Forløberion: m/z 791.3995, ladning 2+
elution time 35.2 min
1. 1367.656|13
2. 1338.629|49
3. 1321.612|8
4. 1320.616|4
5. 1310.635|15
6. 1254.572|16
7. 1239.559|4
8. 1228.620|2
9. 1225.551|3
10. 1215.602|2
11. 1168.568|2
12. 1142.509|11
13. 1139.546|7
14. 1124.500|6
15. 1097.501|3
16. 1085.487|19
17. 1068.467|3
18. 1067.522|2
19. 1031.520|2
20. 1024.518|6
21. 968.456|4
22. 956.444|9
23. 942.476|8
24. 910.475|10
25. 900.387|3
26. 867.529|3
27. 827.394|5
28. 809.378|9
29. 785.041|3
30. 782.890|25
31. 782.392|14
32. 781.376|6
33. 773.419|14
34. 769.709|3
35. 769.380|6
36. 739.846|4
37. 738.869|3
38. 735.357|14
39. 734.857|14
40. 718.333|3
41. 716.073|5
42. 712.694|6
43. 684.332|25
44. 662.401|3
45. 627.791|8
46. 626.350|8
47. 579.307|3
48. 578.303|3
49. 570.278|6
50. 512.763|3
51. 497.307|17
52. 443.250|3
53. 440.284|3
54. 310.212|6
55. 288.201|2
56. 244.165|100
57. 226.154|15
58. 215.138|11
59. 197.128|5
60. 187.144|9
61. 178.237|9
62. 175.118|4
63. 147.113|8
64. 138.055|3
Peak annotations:
147.113 → y1
187.144 → a2
197.128 → b2-18
215.138 → b2
226.154 → y2-18
244.165 → y2
310.212 → b3-18
440.284 → y4
443.250 → b4
497.307 → y5
512.763 → y9^2+
570.278 → y10^2+
626.350 → y6
627.791 → y11^2+
684.332 → y12^2+
734.857 → y13^2+
735.357 → y13^2+ iso1
773.419 → y7
782.392 → prec-18^2+
782.890 → prec-17^2+
809.378 → b7
910.475 → y8
956.444 → b8
1024.518 → y9
1068.467 → b9-17
1085.487 → b9
1124.500 → b10-18
1139.546 → y10
1142.509 → b10
1239.559 → b11
1254.572 → y11
1310.635 → a12
1320.616 → b12-18
1321.612 → b12-17
1338.629 → b12
1367.656 → y12
Best hit: LTLDDNHFEGPVPK - 99%
Calculated mass: 1580.7835 Da; Mass error: +0.6 ppm; Bonds covered: 13 of 13; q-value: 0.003; Cleavage: one end was not made by the enzyme; Order not fixed by the main ion series: none

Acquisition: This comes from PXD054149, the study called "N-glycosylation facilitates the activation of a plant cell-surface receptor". Source organism: Arabidopsis thaliana. The study investigates how N-glycosylation of the plant receptor kinase MIK2 promotes recognition of SCOOP peptides and co-receptor BAK1 binding. MIK2-HA was immunopurified from transgenic Arabidopsis seedlings and its N-glycosylation sites were mapped by LC-MS/MS; a single run is provided. Experimental condition: material: seedlings, MIK2-HA gel band; genotype: 35S::MIK2-HA overexpression; time: 2 weeks; medium: 1/2 MS plates; extract: anti-HA immunoprecipitation, in-gel trypsin digest. Digest: trypsin. MS2 spectra: HCD, acquired on Orbitrap Fusion Lumos.